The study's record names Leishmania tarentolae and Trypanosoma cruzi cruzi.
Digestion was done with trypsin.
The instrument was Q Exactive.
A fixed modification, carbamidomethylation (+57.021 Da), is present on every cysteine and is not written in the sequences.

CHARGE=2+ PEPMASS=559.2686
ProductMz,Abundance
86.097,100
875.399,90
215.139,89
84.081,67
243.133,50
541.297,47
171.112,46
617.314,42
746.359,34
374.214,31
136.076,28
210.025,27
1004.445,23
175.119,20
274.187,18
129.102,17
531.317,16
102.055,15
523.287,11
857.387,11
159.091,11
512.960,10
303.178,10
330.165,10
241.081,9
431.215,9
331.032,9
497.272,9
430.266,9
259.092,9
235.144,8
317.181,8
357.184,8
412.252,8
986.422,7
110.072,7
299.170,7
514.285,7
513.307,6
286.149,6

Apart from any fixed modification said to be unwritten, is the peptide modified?
Nope.

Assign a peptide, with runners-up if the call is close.
* LEEEGWAQR (99%)

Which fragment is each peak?
m/z 86.097: immonium L/I
m/z 102.055: immonium E
m/z 159.091: immonium W
m/z 175.119: y1
m/z 215.139: a2
m/z 241.081: internal EE-H2O
m/z 243.133: b2
m/z 259.092: internal EE
m/z 286.149: y2-NH3
m/z 303.178: y2
m/z 357.184: y3-NH3
m/z 374.214: y3
m/z 617.314: y5
m/z 746.359: y6
m/z 857.387: y7-H2O
m/z 875.399: y7
m/z 986.422: y8-H2O
m/z 1004.445: y8